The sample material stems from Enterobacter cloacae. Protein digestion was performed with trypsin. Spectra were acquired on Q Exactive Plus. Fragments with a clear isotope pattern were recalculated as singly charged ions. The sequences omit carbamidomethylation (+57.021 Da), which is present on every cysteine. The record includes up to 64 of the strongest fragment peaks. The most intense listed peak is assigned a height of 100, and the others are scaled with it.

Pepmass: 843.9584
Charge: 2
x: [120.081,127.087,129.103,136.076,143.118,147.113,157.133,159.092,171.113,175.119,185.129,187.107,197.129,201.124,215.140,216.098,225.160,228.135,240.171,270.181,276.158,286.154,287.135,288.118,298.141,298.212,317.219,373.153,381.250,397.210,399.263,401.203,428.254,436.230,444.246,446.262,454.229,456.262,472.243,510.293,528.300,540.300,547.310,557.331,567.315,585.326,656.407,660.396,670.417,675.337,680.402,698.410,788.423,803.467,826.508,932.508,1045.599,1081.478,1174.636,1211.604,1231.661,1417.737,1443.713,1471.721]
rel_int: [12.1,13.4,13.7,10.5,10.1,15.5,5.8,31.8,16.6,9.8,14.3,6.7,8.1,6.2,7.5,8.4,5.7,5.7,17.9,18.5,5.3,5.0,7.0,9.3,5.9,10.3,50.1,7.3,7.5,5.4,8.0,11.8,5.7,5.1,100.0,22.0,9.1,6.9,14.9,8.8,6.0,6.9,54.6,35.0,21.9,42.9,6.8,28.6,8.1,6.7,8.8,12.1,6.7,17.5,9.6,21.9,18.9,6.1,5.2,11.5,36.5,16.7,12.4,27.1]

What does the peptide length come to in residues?
15 amino acid residues.

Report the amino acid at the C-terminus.
Lysine [K].

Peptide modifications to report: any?
None to report.

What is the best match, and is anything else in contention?
GLVWGELEFVLPAEK [confident]

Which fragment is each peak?
y1: 147.11
y2: 276.16
y4: 444.25
y5: 557.33
y7: 803.47
y8: 932.51
y9: 1045.60
y10: 1174.64
y11: 1231.66
y12: 1417.74
b2: 171.11
b3: 270.18
b4: 456.26
y1-H2O: 129.10
y5-NH3: 540.30
a2: 143.12
internal-PAE: 298.14
internal-WGE: 373.15
internal-VLPA: 381.25
immonium F: 120.08
immonium W: 159.09

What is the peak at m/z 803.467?
Assignment for m/z 803.467: y7, i.e. the last 7 residues (FVLPAEK), charge 1+.

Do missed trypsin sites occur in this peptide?
Count: 0.